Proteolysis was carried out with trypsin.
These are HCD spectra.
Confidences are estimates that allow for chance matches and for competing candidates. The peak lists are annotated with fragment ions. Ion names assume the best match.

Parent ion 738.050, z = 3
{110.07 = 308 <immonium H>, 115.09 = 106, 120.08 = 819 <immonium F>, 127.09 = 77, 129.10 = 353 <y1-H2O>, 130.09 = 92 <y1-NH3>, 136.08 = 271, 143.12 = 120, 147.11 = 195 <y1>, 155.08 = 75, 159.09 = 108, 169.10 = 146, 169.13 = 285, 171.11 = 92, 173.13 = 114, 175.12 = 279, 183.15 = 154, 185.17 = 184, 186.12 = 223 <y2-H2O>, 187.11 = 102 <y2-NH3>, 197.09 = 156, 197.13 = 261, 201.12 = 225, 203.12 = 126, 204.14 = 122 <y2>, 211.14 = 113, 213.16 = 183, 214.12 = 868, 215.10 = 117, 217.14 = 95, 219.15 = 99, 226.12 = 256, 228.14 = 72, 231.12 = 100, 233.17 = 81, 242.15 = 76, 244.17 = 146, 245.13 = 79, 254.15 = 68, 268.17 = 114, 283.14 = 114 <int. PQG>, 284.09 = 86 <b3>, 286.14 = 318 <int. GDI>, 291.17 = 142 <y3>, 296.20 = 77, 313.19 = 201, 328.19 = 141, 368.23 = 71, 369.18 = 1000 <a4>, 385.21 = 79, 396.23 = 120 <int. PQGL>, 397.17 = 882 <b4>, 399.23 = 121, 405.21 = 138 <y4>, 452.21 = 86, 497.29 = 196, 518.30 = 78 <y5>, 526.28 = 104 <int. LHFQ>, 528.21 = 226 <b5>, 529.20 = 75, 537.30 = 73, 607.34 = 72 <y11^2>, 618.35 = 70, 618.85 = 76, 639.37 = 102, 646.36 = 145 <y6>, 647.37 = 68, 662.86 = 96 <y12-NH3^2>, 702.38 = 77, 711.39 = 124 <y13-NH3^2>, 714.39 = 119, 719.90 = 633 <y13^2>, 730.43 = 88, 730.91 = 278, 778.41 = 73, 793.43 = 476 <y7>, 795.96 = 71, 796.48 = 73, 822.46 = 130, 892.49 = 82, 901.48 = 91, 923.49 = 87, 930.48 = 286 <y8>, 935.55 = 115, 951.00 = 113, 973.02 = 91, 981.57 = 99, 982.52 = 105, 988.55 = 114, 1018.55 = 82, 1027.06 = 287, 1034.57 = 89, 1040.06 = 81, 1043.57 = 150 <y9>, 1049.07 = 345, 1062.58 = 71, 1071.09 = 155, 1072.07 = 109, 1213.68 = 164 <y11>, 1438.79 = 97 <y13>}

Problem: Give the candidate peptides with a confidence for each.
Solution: [Gln->pyro-Glu]-QGDIMVFPQGLLHFQINSGK
Reliability: probable, 90%

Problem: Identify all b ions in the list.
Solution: b3, b4 and b5.